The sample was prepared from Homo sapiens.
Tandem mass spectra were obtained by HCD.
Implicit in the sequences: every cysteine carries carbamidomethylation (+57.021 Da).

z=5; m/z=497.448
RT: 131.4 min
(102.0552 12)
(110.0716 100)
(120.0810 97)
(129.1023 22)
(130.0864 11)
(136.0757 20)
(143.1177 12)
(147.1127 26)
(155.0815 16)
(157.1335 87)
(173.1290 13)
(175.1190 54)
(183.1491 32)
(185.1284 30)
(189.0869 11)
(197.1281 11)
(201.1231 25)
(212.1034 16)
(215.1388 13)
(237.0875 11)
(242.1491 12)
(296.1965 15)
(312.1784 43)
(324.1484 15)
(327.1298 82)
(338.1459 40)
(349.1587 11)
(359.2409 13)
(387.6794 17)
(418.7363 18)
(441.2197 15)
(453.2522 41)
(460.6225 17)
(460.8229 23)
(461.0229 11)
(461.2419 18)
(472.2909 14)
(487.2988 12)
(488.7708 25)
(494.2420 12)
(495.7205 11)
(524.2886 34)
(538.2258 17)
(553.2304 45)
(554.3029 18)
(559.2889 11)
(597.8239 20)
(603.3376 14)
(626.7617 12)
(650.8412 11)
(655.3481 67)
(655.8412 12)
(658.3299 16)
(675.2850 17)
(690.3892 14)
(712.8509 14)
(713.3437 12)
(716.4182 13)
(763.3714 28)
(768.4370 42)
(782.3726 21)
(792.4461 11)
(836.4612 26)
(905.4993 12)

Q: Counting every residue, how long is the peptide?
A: 23 residues.

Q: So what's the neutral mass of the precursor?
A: 2482.204 Da, which is the difference m/z − 1.00728 multiplied by 5.

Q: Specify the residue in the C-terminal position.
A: Arginine, R.

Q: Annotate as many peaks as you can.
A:
* 175.12 = y1
* 312.18 = y2
* 441.22 = y3
* 554.30 = y4
* 655.35 = y5
* 768.44 = y6
* 905.50 = y7
* 453.25 = y7 2+
* 488.77 = y8 2+
* 524.29 = y9 2+
* 597.82 = y10 2+
* 712.85 = y12 2+
* 763.37 = y13 2+
* 658.33 = y17 3+
* 460.62 = y21 5+
* 185.13 = b2
* 157.13 = a2
* 155.08 = internal PG
* 173.13 = internal VT-CO
* 197.13 = internal LT-H2O
* 201.12 = internal VT
* 212.10 = internal PN
* 215.14 = internal LT
* 327.13 = internal DPN
* 538.23 = internal PGGDPN
* 102.06 = immonium E
* 110.07 = immonium H
* 120.08 = immonium F
* 460.82 = y21 5+ isotope
* 461.02 = y21 5+ 2nd isotope

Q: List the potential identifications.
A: ALPGGDPNHVTDDFAAHLTLEHR (high)